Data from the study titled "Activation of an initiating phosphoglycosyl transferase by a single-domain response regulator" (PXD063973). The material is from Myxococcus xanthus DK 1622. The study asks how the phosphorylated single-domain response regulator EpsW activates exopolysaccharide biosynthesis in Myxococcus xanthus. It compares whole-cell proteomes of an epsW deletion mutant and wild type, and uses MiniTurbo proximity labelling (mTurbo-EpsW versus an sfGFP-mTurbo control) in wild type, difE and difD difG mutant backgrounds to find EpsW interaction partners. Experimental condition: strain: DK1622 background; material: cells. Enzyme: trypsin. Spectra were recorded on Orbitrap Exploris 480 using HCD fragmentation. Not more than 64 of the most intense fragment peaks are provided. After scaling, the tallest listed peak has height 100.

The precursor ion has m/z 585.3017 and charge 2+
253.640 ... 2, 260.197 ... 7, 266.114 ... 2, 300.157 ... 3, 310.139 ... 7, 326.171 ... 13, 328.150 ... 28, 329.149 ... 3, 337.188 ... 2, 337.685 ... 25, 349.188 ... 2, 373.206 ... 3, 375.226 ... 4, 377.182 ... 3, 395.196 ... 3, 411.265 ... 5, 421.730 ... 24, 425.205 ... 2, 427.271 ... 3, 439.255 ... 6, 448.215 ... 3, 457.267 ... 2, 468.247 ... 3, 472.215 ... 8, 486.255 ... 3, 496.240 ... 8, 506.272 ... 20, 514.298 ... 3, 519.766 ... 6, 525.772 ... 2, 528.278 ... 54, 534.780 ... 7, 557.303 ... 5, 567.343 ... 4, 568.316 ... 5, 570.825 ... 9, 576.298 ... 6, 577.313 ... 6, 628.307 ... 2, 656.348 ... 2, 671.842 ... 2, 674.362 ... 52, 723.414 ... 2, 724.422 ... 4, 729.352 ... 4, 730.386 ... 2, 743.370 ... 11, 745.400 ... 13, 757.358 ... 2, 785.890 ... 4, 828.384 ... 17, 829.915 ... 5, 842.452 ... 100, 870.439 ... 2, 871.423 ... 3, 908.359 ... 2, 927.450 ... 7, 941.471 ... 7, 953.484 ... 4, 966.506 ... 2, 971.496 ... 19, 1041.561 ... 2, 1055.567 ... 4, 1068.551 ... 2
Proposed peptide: TPEPAPAPAYR 0.99
PTMs: none; Monoisotopic mass: 1168.5877 Da; Mass error: +1.0 ppm; Share of listed intensity explained: 61%; Organism: Myxococcus xanthus
Peak labels: {"300.157": "a3+", "310.139": "b3-H2O+", "328.150": "b3+", "337.188": "PAPA internal", "337.685": "y6++", "373.206": "y7++", "395.196": "PEPA internal", "421.730": "y8++", "425.205": "b4+", "468.247": "a5+", "486.255": "y9++", "496.240": "b5+", "506.272": "y4+", "525.772": "y10-H2O++", "534.780": "y10++", "576.298": "precursor-H2O++", "577.313": "y5+", "674.362": "y6+", "743.370": "b8-H2O+", "745.400": "y7+", "842.452": "y8+", "953.484": "y9-H2O+", "971.496": "y9+", "1068.551": "y10+"}